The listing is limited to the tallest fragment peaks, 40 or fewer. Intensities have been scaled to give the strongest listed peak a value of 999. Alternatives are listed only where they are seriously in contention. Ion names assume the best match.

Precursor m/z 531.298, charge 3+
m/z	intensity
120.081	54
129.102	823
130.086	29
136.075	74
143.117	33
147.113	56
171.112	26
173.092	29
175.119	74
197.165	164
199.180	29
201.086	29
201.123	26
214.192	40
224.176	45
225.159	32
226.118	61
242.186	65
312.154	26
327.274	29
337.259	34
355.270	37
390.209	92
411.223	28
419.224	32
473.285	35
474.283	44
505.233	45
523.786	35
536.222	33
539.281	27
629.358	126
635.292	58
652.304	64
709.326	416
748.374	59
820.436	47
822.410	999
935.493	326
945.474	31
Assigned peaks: {"y1 +K": 147.11, "y4 +TNG": 419.22, "y6 +PL": 629.36, "y1-H2O": 129.10, "y1-NH3": 130.09}
Peptide matches: {"AKPDVVQPQPLTNGK": "low, 60%", "something else": "low, 40%"}

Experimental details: In terms of species, the sample is from Arabidopsis thaliana. The protease here was trypsin. Acquired on Orbitrap Exploris 480 with HCD.